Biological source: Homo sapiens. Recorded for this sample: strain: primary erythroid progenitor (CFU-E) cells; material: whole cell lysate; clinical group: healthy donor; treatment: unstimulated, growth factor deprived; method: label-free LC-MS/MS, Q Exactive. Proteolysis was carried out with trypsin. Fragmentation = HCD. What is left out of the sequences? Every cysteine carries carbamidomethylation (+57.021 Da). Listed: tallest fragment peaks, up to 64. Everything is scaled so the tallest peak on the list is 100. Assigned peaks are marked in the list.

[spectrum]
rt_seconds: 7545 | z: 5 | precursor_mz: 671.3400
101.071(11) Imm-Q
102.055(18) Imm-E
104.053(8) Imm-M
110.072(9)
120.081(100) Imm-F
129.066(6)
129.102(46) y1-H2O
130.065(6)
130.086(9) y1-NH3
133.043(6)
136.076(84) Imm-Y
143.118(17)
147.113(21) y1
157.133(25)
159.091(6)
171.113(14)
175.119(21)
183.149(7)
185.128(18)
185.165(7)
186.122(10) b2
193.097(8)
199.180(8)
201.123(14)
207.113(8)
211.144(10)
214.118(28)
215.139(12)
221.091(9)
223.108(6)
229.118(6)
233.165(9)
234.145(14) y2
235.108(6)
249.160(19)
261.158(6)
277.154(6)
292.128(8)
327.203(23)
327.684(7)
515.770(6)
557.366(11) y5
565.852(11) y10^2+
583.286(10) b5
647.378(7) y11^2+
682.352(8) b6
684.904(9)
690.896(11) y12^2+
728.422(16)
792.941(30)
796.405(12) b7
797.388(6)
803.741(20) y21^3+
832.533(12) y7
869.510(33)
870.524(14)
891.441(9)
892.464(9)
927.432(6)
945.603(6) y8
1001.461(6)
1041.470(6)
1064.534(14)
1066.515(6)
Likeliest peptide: GKYYAVNFPMRDGIDDESYGQIFKPIISK picked at isotope +1
Estimated confidence: 50%
Could also be: GKYYAVN(+0.98)FPMRDGIDDESYGQIFKPIISK (confidence 40%)
The extra dalton could be deamidation or an isotope peak.
Protein match: Histone deacetylase 2 (HDAC2, Q92769); Residues: 220-248; Neutral mass: 3351.664 Da (M+1 peak)